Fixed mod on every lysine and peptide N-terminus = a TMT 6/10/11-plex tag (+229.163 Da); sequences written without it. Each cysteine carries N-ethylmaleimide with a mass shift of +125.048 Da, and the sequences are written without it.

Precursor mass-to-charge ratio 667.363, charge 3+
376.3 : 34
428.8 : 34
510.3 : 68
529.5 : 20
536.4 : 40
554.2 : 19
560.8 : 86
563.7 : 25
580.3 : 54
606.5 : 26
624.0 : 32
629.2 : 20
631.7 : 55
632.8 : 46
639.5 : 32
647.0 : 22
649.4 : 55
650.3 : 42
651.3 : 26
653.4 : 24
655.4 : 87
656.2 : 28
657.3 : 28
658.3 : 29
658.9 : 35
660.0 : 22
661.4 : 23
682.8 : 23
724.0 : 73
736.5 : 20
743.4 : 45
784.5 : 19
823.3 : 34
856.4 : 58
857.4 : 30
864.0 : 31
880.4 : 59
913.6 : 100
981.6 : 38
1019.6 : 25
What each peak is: b8++ 510.3, y4 536.4, b9++ 560.8, y10-H2O++ 563.7, b10-H2O++ 580.3, b11-H2O++ 624.0, y11++ 629.2, y5 649.4, parent-H2O+++ 661.4, b13-H2O++ 724.0, y6 736.5, b6 743.4, y7 823.3, b7 856.4, b7 M+1 857.4, b15++ 864.0, y8 880.4, b16++ 913.6, y9 981.6, b8 1019.6
Leading candidate: ALNGSALYTGSSLDFVR, 0.99
Chemical formula: C86[13C]4H143N22[15N]O28
Monoisotopic mass: 1999.0577 Da
Share of listed intensity explained: 59%
Bonds covered: 10 of 16
Observed mass: 1999.067 Da
Stretches of unproven order: A1-A6, D14-F15

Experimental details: Origin (species): Mus musculus. Cleaved with trypsin. Setup: LTQ Orbitrap Velos, CID. MS2 resolution: low (0.5 m/z tolerance).